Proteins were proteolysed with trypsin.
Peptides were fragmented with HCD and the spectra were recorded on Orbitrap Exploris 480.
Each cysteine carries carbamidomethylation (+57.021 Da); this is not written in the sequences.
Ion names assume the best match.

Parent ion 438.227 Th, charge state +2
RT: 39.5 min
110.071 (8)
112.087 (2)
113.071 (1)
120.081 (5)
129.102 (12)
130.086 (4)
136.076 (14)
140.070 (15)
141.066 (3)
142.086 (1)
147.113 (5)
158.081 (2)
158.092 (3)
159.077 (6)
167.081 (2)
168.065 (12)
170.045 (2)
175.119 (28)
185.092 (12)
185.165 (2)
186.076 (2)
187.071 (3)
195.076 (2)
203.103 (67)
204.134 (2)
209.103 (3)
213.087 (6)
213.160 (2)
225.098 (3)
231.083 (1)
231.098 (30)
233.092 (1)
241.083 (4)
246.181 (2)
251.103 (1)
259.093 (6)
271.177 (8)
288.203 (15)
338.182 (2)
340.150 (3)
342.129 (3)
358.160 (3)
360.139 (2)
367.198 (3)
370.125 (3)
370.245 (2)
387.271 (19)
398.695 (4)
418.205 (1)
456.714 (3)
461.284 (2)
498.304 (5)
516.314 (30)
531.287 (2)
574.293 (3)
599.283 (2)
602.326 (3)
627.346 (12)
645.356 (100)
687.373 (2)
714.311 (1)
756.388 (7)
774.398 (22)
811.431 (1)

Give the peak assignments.
imm R-NH3 (112.087) | y(1)-NH3 (158.092) | y(1) (175.119) | VL-CO internal (185.165) | a(2) (203.103) | b(2)-H2O (213.087) | VL internal (213.160) | b(2) (231.098) | EE-H2O internal (241.083) | EE internal (259.093) | y(2)-NH3 (271.177) | y(2) (288.203) | EEV-H2O internal (340.150) | b(3)-H2O (342.129) | EEV internal (358.160) | b(3) (360.139) | y(3)-NH3 (370.245) | y(3) (387.271) | y(4)-H2O (498.304) | y(4) (516.314) | y(5)-H2O (627.346) | y(5) (645.356) | y(6)-H2O (756.388) | y(6) (774.398)

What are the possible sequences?
TEEEVLR
Conf.: 98%
Lower-ranked matches: none

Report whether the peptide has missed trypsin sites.
Missed cleavages: none.